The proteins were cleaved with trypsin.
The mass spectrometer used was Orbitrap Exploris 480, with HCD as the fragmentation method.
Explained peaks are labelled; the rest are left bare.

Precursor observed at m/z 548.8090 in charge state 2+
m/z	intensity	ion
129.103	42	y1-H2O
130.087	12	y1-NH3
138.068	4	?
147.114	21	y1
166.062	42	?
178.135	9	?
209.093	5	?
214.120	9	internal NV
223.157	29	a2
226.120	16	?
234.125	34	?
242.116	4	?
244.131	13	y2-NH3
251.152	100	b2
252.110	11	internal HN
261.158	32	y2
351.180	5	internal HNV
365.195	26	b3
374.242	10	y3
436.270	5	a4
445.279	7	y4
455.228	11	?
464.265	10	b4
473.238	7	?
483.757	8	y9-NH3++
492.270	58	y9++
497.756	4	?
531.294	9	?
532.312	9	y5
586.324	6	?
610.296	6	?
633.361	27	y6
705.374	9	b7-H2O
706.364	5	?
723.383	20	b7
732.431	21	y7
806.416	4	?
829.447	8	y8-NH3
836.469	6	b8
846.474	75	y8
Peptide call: LHNVTSALNK - 0.99
Modifications: none | Elemental formula: C47H81N15O15 | Share of listed intensity explained: 78% | Bond coverage: 9 of 9 | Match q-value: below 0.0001 | Residues the ladder does not order: none